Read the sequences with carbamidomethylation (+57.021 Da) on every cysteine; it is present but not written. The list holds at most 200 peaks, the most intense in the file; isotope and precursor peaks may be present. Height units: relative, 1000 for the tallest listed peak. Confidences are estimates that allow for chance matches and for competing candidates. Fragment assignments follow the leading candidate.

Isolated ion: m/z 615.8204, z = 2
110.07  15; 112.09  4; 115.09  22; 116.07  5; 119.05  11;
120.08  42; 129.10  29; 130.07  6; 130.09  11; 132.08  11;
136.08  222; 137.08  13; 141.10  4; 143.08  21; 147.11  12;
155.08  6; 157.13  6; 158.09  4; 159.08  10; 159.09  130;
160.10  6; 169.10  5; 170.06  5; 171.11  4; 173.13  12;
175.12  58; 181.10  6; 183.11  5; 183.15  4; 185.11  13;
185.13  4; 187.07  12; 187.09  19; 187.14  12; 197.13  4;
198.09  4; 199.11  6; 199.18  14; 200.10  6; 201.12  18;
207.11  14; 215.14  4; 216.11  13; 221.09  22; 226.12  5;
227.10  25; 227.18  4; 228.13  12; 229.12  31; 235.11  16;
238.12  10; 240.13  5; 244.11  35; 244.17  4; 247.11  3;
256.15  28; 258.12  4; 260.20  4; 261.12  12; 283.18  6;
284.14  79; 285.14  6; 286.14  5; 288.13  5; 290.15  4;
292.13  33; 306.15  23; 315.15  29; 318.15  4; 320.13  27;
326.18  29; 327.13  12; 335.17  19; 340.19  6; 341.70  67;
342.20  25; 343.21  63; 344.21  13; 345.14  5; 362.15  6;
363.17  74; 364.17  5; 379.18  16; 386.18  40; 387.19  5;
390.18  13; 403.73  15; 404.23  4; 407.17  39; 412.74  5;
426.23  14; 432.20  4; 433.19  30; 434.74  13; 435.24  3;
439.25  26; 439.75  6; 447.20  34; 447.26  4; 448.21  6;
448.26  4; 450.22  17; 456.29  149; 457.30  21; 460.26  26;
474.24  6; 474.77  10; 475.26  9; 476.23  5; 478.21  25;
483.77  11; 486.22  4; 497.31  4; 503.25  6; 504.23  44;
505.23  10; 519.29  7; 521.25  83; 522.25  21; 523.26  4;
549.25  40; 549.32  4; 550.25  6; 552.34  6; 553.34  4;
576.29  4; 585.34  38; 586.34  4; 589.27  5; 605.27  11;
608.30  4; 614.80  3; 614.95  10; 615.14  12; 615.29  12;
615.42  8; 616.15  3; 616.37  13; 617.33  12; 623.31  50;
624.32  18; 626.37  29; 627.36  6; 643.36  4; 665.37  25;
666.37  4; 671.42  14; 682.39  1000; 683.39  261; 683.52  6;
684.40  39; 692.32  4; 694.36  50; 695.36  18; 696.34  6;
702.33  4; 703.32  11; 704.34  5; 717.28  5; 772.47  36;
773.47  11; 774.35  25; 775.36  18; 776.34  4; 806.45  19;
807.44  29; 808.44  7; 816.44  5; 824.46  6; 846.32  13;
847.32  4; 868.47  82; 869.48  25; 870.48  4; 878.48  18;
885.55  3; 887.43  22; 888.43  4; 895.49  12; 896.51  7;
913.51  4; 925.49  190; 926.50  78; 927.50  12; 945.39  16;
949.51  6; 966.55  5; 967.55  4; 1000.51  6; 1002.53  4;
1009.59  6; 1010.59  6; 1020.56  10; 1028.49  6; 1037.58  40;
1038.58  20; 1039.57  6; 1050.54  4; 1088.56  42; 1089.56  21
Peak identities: R-NH3 immonium at 112.09, a2 at 115.09, Y immonium at 136.08, Y immonium M+1 at 137.08, PA-CO internal at 141.10, b2 at 143.08, y1-NH3 at 158.09, W immonium at 159.09, W immonium M+1 at 160.10, PA internal at 169.10, y1 at 175.12, PE-CO internal at 199.11, AY-CO internal at 207.11, GW-CO internal at 216.11, YG internal at 221.09, PE internal at 227.10, AY internal at 235.11, GW internal at 244.11, WP-CO internal at 256.15, WP internal at 284.14, WP internal M+1 at 285.14, b3-H2O at 288.13, AYG internal at 292.13, b3 at 306.15, y3-NH3 at 326.18, a4 at 335.17, PEL internal at 340.19, y6(2+) at 341.70, y6(2+) M+1 at 342.20, y3 at 343.21, y3 M+1 at 344.21, b4 at 363.17, b4 M+1 at 364.17, YGW internal at 407.17, y7-NH3(2+) at 426.23, y7(2+) at 434.74, y7(2+) M+1 at 435.24, y4 at 456.29, AYGW internal at 478.21, YGWP internal at 504.23, YGWP internal M+1 at 505.23, a5 at 521.25, a5 M+1 at 522.25, a5 M+2 at 523.26, b5 at 549.25, b5 M+1 at 550.25, y5 at 585.34, y5 M+1 at 586.34, y6-NH3 at 665.37, y6-NH3 M+1 at 666.37, y6 at 682.39, y6 M+1 at 683.39, y6 M+2 at 684.40, y7 at 868.47, y7 M+1 at 869.48, y8 at 925.49, y8 M+1 at 926.50, y8 M+2 at 927.50, y9 at 1088.56, y9 M+1 at 1089.56
Candidate peptides:
1. AAYGWPELPAR - 0.99
Modifications: none
Chemical formula: C58H83N15O15
Monoisotopic mass: 1229.6193 Da
Precursor mass error: +5.6 ppm
Share of listed intensity explained: 68%
From protein: Stabilizer of axonemal microtubules 5 (SAXO5, Q8NA69)
Position in protein: 130-140
Order not fixed by the main ion series: P9-A10

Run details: organism=Homo sapiens. Fragmentation mode: HCD.